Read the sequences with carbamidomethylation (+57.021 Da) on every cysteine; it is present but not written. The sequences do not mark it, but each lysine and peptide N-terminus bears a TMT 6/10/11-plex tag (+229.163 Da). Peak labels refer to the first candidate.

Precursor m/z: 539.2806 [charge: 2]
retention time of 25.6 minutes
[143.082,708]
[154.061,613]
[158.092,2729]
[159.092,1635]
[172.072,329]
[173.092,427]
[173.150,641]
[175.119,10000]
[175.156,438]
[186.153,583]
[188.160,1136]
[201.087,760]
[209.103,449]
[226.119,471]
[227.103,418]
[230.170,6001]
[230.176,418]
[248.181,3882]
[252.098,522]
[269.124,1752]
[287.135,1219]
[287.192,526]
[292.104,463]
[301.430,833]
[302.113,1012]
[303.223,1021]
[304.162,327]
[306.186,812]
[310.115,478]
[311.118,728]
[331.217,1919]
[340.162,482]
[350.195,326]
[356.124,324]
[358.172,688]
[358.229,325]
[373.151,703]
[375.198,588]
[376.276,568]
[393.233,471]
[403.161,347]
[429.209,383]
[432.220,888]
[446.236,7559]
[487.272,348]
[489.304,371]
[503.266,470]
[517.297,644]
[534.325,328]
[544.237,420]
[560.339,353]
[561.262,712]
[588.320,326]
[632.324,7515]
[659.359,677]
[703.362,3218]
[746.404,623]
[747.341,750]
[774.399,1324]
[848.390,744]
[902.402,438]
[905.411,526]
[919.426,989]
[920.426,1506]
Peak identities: 175.119 -> y1, 304.162 -> y2, 375.198 -> y3, 446.236 -> y4, 561.262 -> y5, 747.341 -> y6, 331.217 -> b1, 517.297 -> b2, 632.324 -> b3, 703.362 -> b4, 774.399 -> b5, 158.092 -> y1-17, 287.135 -> y2-17, 358.172 -> y3-17, 429.209 -> y4-17, 544.237 -> y5-17, 303.223 -> a1, 489.304 -> a2, 746.404 -> a5, 143.082 -> int(AA), 173.092 -> int(AE-28), 201.087 -> int(AE), 302.113 -> int(WD), 373.151 -> int(WDA), 159.092 -> immonium W, 230.170 -> tag ion
Call: TWDAAER, probability 0.99
Modifications: only the fixed ones
Elemental formula: C44[13C]4H73N12[15N]O15
Calculated mass: 1076.5454 Da
Explained intensity: 67%
Bonds covered: 6 of 6
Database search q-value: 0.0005
Protein: Versican core protein (Vcan, Q62059)
Organism: Mus musculus
Measured neutral mass: 1076.547 Da
Order taken from the database: none

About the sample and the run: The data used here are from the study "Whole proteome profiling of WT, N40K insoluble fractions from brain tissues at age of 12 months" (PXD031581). The sample derives from Mus musculus. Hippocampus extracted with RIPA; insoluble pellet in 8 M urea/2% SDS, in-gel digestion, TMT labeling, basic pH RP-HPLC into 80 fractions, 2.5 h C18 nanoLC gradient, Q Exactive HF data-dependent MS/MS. Sample details: run type: fraction series; material: hippocampus; time: 12 months of age; extract: RIPA-insoluble fraction (8 M urea, 2% SDS); tmt mix: wild type and N40K transgenic; fraction: 32. The proteins underwent trypsin digestion. Spectra were recorded on Q Exactive HF using HCD fragmentation.